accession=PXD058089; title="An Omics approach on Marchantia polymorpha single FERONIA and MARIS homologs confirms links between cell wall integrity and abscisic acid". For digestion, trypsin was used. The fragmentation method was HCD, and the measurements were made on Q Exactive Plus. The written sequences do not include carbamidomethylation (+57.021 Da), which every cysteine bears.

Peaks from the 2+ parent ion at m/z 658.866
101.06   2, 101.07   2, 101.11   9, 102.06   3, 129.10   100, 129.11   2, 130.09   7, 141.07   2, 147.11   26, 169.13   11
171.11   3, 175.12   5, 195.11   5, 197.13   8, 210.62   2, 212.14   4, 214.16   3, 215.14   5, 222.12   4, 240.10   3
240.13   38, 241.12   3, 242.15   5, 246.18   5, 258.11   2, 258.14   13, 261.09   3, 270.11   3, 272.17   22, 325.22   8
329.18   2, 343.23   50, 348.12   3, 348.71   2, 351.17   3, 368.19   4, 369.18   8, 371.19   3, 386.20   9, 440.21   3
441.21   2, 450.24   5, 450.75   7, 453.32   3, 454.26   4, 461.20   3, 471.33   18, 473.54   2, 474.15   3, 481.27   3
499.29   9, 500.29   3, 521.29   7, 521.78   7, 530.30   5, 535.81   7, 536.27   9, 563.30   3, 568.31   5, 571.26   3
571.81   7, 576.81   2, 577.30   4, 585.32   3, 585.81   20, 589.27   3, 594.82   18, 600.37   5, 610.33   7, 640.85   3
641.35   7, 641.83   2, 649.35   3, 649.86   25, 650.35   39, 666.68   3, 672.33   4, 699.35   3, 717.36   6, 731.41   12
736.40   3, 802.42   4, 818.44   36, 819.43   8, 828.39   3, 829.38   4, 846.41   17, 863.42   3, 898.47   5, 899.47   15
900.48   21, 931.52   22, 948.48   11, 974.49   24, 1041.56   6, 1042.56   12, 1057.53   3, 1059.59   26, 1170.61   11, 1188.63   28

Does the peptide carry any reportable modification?
No modification to report.

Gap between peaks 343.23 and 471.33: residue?
The match is lysine (K): gap 128.10, residue mass 128.09.

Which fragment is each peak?
immonium Q at 101.07, a(1) at 101.11, immonium E at 102.06, y(1)-H2O at 129.10, y(1)-NH3 at 130.09, y(1) at 147.11, int(PV-CO) at 169.13, int(PV) at 197.13, int(QL-CO) at 214.16, int(EQ-H2O) at 240.10, b(2)-H2O at 240.13, b(2)-NH3 at 241.12, int(QL) at 242.15, y(2) at 246.18, int(EQ) at 258.11, b(2) at 258.14, y(3)-H2O at 325.22, int(QLS) at 329.18, y(3) at 343.23, int(SME) at 348.12, b(3)-H2O at 368.19, b(3)-NH3 at 369.18, int(EQL) at 371.19, b(3) at 386.20, y(4)-H2O at 453.32, int(EKPV) at 454.26, int(LSME) at 461.20, y(4) at 471.33, b(4)-H2O at 481.27, b(4) at 499.29, y(9)-H2O++ at 521.29, y(9)-NH3++ at 521.78, y(9)++ at 530.30, b(9)++ at 536.27, b(5)-H2O at 568.31, b(10)-H2O++ at 576.81, b(10)-NH3++ at 577.30, b(10)++ at 585.81, y(10)++ at 594.82, y(5) at 600.37, prec-H2O++ at 649.86, prec-NH3++ at 650.35, b(6)-H2O at 699.35, b(6) at 717.36, y(6) at 731.41, y(7) at 818.44, b(7)-H2O at 828.39, b(7)-NH3 at 829.38, b(7) at 846.41, y(8) at 931.52, b(8) at 974.49, y(9)-NH3 at 1042.56, y(9) at 1059.59, b(10) at 1170.61, y(10) at 1188.63

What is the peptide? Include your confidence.
KEQLSMEKPVK - near certain